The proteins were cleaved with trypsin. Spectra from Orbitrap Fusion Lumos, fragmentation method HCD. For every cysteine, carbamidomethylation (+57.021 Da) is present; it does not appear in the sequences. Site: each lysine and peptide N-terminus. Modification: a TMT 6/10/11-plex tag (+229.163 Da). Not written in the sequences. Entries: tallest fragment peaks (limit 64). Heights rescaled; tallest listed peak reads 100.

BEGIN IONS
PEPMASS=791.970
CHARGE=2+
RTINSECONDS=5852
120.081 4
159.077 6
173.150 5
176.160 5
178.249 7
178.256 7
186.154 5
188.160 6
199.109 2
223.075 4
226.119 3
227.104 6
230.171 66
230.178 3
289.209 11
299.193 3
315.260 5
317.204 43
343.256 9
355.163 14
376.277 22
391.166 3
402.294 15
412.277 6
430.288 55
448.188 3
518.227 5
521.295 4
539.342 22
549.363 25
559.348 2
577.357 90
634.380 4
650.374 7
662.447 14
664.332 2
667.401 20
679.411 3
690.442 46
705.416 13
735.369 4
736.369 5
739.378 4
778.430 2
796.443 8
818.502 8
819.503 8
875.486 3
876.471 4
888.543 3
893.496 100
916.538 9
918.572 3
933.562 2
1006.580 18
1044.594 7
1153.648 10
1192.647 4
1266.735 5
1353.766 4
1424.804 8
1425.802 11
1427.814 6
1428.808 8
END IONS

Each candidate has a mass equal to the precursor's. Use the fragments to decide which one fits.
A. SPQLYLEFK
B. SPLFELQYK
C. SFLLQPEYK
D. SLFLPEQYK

D, i.e. SLFLPEQYK. Matching the b and y ions to the spectrum gives 3 for A, 7 for B, 10 for C and 14 for D.

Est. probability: 99%
Identified fragments:
ion	m/z
y1	376.277
y2	539.342
y3	667.401
y4	796.443
y5	893.496
y6	1006.580
y7	1153.648
y8	1266.735
b1	317.204
b2	430.288
b3	577.357
b4	690.442
b6	916.538
b7	1044.594
y3-NH3	650.374
y4-H2O	778.430
y5-H2O	875.486
y5-NH3	876.471
b2-H2O	412.277
b3-H2O	559.348
a1	289.209
a2	402.294
a3	549.363
a4	662.447
a6	888.543
PE-CO internal	199.109
PE internal	227.104
PEQ internal	355.163
PEQY internal	518.227
imm F	120.081
whole tag	230.171